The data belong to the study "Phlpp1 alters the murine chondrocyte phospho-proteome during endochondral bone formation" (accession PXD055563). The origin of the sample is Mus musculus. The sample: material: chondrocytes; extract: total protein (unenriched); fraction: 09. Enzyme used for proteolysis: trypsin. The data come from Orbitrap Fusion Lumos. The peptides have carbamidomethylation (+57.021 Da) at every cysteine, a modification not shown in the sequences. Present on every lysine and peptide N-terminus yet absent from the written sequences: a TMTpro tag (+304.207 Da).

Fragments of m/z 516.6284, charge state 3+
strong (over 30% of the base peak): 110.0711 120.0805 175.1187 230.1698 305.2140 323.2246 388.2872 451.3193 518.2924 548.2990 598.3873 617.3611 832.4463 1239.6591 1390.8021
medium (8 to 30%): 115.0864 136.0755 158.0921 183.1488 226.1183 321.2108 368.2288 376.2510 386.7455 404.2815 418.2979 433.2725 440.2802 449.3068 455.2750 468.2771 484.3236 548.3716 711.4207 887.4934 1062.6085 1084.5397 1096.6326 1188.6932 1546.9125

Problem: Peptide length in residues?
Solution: Residues: 13.

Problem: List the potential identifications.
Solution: AGN[Deamidated]LGGGVVTIER - confident, 99%

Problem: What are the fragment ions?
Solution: 175.1187 -> y1, 518.2924 -> y4, 617.3611 -> y5, 887.4934 -> y9, 376.2510 -> b1, 433.2725 -> b2, 548.2990 -> b3, 832.4463 -> b7, 158.0921 -> y1-NH3, 305.2140 -> whole tag

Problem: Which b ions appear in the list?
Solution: b1, b2, b3 and b7.

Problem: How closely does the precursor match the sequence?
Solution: That is an error of -0.4 ppm, since the calculated m/z is 516.6286.

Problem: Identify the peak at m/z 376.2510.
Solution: m/z 376.2510 represents b1, namely the first residue (A), charge 1+.

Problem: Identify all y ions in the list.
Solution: y1, y4, y5 and y9.